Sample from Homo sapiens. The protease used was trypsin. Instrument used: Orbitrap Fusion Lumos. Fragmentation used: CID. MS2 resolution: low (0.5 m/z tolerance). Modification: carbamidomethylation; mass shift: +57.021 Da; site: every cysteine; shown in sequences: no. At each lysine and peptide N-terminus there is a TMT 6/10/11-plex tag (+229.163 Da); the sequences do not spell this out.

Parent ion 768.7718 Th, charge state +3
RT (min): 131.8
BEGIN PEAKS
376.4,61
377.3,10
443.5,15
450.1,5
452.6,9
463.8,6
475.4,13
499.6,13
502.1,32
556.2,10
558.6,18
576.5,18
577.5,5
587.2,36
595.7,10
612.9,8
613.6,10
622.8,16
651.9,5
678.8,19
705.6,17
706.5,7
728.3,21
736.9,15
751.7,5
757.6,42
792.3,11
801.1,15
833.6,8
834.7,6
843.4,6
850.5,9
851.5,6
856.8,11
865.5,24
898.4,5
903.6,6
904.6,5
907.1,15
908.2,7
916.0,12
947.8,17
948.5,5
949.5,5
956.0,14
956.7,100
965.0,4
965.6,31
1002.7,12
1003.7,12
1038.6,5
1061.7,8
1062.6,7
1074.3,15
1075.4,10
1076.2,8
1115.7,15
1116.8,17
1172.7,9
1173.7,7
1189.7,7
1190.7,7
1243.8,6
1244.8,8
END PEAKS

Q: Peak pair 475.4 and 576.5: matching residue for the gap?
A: Gap 101.1: threonine (T), residue mass 101.0.

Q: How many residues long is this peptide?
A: The peptide is 17 residues long.

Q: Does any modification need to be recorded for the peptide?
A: Modifications to report: none.

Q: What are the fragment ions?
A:
* 376.4 = y1
* 475.4 = y2
* 576.5 = y3
* 705.6 = y4
* 947.8 = y6
* 1061.7 = y7
* 1189.7 = y9
* 595.7 = y9++
* 651.9 = y10++
* 903.6 = b6
* 1002.7 = b7
* 502.1 = b7++
* 1115.7 = b8
* 558.6 = b8++
* 587.2 = b9++
* 1243.8 = b10
* 622.8 = b10++
* 736.9 = b12++
* 613.6 = b10-H2O++
* 1172.7 = b9 or y9-NH3
* 377.3 = y1 13C
* 577.5 = y3 13C
* 706.5 = y4 13C
* 1062.6 = y7 13C

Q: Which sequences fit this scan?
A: APIQTYVLGANNQETVK
Chance of being right: 99%

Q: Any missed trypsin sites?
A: No.

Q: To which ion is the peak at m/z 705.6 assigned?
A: That's y4 at m/z 705.6, in other words the last 4 residues (ETVK), charge 1+.

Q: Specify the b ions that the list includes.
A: b6, b7, b8, b9, b10 and b12.